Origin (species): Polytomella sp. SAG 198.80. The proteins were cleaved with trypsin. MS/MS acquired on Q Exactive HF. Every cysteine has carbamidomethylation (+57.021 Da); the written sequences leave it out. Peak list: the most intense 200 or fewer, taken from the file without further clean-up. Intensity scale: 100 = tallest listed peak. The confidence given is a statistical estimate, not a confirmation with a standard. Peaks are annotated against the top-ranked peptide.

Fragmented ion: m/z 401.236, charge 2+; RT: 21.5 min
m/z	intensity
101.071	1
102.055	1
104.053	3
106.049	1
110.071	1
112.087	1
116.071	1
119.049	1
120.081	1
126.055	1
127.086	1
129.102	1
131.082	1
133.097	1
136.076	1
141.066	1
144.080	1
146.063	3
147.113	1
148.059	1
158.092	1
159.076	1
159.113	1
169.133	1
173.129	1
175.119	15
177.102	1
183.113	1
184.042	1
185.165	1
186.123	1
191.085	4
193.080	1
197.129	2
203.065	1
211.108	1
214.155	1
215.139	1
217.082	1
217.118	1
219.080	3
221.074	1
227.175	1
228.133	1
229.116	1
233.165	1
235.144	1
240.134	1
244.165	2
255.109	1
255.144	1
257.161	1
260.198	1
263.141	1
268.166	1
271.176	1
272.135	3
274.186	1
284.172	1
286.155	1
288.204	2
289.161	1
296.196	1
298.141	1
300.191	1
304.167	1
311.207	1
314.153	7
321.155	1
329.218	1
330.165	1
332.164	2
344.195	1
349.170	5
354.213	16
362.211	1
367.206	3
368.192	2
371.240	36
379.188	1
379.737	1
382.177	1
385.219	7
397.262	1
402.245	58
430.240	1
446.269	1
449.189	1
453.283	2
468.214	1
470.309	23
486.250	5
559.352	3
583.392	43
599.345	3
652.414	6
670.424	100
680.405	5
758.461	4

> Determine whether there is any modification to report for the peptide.
No, there is none to report.

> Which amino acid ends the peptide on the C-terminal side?
R (arginine).

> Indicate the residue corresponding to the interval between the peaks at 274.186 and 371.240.
gap=97.054; residue=proline (P); residue mass=97.053

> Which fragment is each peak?
175.119 is y1 | 274.186 is y2 | 371.240 is y3 | 470.309 is y4 | 583.392 is y5 | 670.424 is y6 | 219.080 is b2 | 332.164 is b3 | 158.092 is y1-NH3 | 257.161 is y2-NH3 | 354.213 is y3-NH3 | 453.283 is y4-NH3 | 652.414 is y6-H2O | 314.153 is b3-H2O | 191.085 is a2 | 304.167 is a3 | 169.133 is internal-VP-CO | 197.129 is internal-VP | 296.196 is internal-VPV | 300.191 is internal-SLV | 104.053 is imm(M) | 112.087 is imm(R-NH3)

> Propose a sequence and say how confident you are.
MSLVPVR (very strong)

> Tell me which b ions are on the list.
b2 and b3.

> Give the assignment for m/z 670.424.
The ion y6 accounts for m/z 670.424: the last 6 residues (SLVPVR), charge 1+.

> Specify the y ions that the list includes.
y1, y2, y3, y4, y5 and y6.